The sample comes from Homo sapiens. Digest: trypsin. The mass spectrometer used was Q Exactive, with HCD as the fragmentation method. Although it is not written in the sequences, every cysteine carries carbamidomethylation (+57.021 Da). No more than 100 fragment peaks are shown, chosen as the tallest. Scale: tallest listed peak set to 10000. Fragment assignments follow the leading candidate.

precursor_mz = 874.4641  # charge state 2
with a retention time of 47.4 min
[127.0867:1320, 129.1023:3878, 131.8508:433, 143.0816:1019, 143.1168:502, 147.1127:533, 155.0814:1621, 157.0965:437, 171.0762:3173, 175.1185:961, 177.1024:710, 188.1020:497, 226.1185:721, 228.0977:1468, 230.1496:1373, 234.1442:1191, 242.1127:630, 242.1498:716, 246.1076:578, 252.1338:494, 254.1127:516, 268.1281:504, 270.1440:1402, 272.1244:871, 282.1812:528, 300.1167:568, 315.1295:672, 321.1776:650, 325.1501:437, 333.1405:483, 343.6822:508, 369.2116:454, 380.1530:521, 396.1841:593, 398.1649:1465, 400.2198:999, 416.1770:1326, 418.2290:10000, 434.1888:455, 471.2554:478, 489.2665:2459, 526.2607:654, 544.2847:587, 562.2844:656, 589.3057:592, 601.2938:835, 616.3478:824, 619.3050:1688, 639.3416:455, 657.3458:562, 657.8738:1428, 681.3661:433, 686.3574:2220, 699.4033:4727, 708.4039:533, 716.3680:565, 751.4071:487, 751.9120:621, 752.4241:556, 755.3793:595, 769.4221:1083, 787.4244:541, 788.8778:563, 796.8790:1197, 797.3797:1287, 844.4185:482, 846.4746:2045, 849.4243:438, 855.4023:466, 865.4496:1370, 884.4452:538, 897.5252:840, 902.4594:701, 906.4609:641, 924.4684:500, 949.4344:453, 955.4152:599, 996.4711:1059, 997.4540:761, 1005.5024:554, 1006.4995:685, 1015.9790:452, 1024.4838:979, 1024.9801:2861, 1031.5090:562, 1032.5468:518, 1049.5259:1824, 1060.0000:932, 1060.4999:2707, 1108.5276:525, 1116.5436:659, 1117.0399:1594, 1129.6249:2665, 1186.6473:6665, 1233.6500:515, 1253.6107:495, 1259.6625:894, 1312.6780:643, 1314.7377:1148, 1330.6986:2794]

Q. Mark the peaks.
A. int GP-CO (127.0867), y1-H2O+ (129.1023), y1+ (147.1127), int GP (155.0814), b3-H2O+ (228.0977), int TK (230.1496), y2+ (234.1442), int GPS (242.1127), b3+ (246.1076), int PSS-H2O (254.1127), int PSS (272.1244), int PLA (282.1812), b4-H2O+ (315.1295), y3+ (321.1776), b4+ (333.1405), int LAPS (369.2116), y4-H2O+ (400.2198), b5-H2O+ (416.1770), y4+ (418.2290), b5+ (434.1888), y5-H2O+ (471.2554), y5+ (489.2665), b6+ (562.2844), b7-H2O+ (601.2938), b7+ (619.3050), b14-NH3++ (657.3458), y13++ (657.8738), y7+ (699.4033), y14++ (708.4039), y15++ (751.9120), y16++ (787.4244), y8+ (846.4746), b10-H2O+ (884.4452), b10+ (902.4594), b11-H2O+ (1031.5090), b11+ (1049.5259), y11+ (1129.6249), y12+ (1186.6473), b13+ (1259.6625), b14-H2O+ (1312.6780), y13+ (1314.7377), b14+ (1330.6986)

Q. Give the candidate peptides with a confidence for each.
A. SSASTKGPSVFPLAPSSK
Estimated confidence: 99%